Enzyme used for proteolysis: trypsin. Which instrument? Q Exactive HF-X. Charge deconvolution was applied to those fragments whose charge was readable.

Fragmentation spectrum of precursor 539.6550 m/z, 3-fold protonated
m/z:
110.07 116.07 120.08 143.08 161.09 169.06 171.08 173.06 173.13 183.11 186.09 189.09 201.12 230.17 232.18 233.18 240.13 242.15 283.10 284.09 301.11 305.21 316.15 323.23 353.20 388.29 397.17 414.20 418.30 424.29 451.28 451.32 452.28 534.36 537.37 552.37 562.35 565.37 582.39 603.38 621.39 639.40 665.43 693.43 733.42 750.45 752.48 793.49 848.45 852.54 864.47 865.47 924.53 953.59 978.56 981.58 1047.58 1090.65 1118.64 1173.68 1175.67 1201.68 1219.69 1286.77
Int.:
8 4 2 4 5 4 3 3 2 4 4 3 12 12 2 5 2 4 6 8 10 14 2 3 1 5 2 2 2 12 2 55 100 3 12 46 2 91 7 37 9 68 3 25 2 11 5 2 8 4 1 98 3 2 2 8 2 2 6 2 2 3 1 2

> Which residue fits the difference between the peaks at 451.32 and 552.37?
A difference of 101.05 is observed; it matches threonine (T), residue mass 101.05.

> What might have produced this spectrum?
[+304.2071]-FIQGDISTK[+304.2071] (very high, 99%)

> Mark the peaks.
y1 +K[+304.2071] (451.32); y2 +T (552.37); y3 +S (639.40); y4 +I (752.48); y6 +GD (924.53); b1 +[+304.2071]-F (452.28); b2 +I (565.37); b3 +Q (693.43); b4 +G (750.45); b5 +D (865.47); b6 +I (978.56); y2-H2O (534.36); y3-H2O (621.39); b4-NH3 (733.42); b5-NH3 (848.45); b7-H2O (1047.58); a1 (424.29); a2 (537.37); a3 (665.43); internal ST-CO (161.09); internal ST-H2O (171.08); internal GD (173.06); internal IS-CO (173.13); internal IS-H2O (183.11); internal QG (186.09); internal ST (189.09); internal IS (201.12); internal IQ (242.15); internal QGD (301.11); internal DIS (316.15); internal IQGD (414.20); imm(F) (120.08); intact tag (305.21)

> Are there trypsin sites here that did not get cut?
Zero.

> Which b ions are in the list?
b1, b2, b3, b4, b5 and b6.